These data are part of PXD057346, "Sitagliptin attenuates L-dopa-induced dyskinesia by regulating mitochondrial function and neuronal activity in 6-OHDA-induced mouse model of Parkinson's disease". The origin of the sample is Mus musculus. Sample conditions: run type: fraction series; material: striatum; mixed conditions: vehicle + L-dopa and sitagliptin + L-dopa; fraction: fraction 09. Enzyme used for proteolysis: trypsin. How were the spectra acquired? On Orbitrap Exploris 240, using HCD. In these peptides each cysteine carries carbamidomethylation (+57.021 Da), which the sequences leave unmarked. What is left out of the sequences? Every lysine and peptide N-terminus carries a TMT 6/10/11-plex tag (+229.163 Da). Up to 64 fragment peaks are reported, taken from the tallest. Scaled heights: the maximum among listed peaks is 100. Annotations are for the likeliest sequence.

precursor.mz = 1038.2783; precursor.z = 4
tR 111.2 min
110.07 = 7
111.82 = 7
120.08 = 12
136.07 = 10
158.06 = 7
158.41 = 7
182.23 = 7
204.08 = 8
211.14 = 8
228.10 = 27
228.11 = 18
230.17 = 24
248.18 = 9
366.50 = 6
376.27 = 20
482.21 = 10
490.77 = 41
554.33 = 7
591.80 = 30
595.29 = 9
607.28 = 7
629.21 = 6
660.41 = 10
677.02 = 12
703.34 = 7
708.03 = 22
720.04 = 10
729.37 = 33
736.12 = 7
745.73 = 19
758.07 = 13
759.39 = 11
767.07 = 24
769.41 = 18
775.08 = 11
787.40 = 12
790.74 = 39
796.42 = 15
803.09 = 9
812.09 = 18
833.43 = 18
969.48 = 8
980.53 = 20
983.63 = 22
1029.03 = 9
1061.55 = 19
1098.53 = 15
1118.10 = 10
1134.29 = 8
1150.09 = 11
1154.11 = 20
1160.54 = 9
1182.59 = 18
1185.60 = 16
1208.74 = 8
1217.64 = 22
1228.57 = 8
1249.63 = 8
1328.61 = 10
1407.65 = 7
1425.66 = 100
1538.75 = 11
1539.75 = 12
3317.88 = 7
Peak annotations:
| m/z | ion |
|---|---|
| 120.08 | immonium F |
| 136.07 | immonium Y |
| 211.14 | int. LP |
| 230.17 | tag ion |
| 482.21 | y3 |
| 490.77 | b4^2 |
| 591.80 | b6^2 |
| 595.29 | y4 |
| 729.37 | b13^3 |
| 767.07 | b14^3 |
| 790.74 | b15^3 |
| 833.43 | b16^3 |
| 969.48 | y7 |
| 980.53 | b4 |
| 1029.03 | b12^2 |
| 1098.53 | y8 |
| 1150.09 | b14^2 |
| 1182.59 | b6 |
| 1185.60 | b25^3 |
| 1249.63 | b16^2 |
| 1328.61 | y10 |
| 1407.65 | y11-18 |
| 1425.66 | y11 |
| 1538.75 | y12 |
| 1539.75 | y12 iso1 |
Matches:
#1 YDKN[+0.9840]SDGKIEM[+15.9949]AELAQILPTEENFLLCFR as its M+1 isotope 90%
Formula: C176[13C]12H297N40[15N]3O57S2
Theoretical neutral mass: 4148.1419 Da
Intensity explained: 52%
Backbone bonds with an ion: 14 of 28
Organism: Mus musculus
Order taken from the database: Y1-N4, S5-D6, G7-A12, T20-E21, N23-L25, C27-R29